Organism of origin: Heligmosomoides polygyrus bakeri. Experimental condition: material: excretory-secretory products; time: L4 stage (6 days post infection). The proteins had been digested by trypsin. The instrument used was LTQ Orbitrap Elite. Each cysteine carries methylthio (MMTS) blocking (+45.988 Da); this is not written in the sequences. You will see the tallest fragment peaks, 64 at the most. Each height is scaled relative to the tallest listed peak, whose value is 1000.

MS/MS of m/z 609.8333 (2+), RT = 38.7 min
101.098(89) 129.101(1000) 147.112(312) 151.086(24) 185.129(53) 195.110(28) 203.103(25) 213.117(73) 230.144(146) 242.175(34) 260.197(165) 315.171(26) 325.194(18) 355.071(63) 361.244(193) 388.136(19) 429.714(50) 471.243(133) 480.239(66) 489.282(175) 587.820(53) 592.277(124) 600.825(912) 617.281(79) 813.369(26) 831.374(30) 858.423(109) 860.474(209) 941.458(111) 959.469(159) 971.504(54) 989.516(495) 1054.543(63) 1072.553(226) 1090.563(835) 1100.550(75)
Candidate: KTEEEIQTLK (almost certain)
Molecular formula: C52H91N13O20 | Monoisotopic mass: 1217.6503 Da | Intensity explained: 81% | Bonds covered: 7 of 9 | Order not shown by the fragments: I6-Q7
Peak labels: 147.11 y1, 260.20 y2, 361.24 y3, 860.47 y7, 989.52 y8, 1090.56 y9, 617.28 b5, 858.42 b7, 429.71 b7++, 959.47 b8, 480.24 b8++, 1072.55 b9, 129.10 y1-H2O, 971.50 y8-H2O, 941.46 b8-H2O, 1054.54 b9-H2O, 600.83 parent-H2O++, 388.14 int EEE